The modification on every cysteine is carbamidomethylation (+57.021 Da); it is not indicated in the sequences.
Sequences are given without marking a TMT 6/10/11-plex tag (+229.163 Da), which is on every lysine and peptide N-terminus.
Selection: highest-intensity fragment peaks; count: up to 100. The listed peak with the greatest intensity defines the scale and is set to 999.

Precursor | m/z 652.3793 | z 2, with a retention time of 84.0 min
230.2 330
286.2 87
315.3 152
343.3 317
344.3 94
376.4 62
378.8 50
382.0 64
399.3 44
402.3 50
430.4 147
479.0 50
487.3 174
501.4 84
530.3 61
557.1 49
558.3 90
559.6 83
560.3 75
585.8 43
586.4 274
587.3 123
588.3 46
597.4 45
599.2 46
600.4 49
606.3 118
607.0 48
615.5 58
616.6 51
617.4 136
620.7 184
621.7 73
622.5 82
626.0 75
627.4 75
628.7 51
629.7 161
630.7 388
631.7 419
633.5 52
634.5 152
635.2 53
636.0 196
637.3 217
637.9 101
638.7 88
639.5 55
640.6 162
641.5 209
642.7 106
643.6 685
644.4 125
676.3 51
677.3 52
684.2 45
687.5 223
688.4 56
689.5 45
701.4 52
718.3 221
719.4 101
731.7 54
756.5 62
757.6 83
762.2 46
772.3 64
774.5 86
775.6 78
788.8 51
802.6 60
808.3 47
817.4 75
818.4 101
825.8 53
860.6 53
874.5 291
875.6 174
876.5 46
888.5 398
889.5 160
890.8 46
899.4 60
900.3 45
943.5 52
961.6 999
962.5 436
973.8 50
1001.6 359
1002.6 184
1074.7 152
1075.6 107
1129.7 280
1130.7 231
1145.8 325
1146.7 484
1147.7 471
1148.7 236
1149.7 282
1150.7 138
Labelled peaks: 530.3: y4 | 617.4: y5 +S | 718.3: y6 +T | 817.4: y7 +V | 874.5: y8 +G | 961.6: y9 +S | 343.3: b1 +L | 430.4: b2 +S | 487.3: b3 +G | 586.4: b4 +V | 687.5: b5 +T | 774.5: b6 +S | 888.5: b7 +N | 1001.6: b8 +I | 1129.7: b9 +Q | 286.2: y2-NH3 | 399.3: y3-NH3 | 600.4: y5-NH3 | 701.4: y6-NH3 | 943.5: y9-H2O | 756.5: b6-H2O | 315.3: a1 | 402.3: a2 | 643.6: parent-H2O++ | 587.3: b4 M+1 | 688.4: b5 M+1 | 719.4: y6 M+1 | 875.6: y8 M+1 | 889.5: b7 M+1 | 962.5: y9 M+1 | 1002.6: b8 M+1 | 1130.7: b9 M+1
Call: LSGVTSNIQR (secure, 99%)
Share of listed intensity explained: 46%; Measured neutral mass: 1302.744 Da

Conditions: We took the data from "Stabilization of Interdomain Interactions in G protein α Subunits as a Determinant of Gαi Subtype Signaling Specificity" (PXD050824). Biological source: Homo sapiens. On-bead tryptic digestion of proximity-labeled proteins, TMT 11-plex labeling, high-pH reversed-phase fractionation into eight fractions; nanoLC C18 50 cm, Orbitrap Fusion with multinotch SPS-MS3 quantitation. Proteins were cut into peptides with trypsin. Fragment spectra were generated by CID and measured on Orbitrap Fusion. Fragments were measured at unit resolution, so match them within 0.5 m/z.